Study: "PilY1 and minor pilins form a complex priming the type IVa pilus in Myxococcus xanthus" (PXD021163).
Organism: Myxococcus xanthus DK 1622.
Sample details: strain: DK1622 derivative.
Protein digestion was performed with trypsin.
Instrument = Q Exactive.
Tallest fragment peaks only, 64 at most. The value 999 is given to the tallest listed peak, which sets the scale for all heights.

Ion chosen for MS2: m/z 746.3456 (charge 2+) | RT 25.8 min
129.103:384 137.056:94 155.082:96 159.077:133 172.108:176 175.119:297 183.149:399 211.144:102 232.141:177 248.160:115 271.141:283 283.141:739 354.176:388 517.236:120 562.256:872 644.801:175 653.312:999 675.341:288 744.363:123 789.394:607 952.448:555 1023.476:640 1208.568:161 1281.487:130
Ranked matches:
1. GEPGQAYNIGSGEGR (confidence 99%)
Modified residues: none; Theoretical neutral mass: 1490.6750 Da; Error: +1.1 ppm; Matched intensity: 76%; Cleavages seen: 9 of 14; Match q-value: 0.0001; Protein: GDP-4-dehydro-6-deoxy-D-mannose reductase (rmd, Q1D1J5); Position in protein: 226-240; Protein's organism: Myxococcus xanthus; Residues whose order the peaks leave open: G1-E2, G4-Q5, G10-E13
Ions assigned:
| m/z | ion |
|---|---|
| 155.08 | int. PG |
| 159.08 | a2+ |
| 175.12 | y1+ |
| 232.14 | y2+ |
| 283.14 | int. PGQ |
| 354.18 | int. PGQA |
| 562.26 | y6+ |
| 644.80 | y13-NH3++ |
| 653.31 | y13++ |
| 675.34 | y7+ |
| 789.39 | y8+ |
| 952.45 | y9+ |
| 1023.48 | y10+ |
| 1208.57 | y12+ |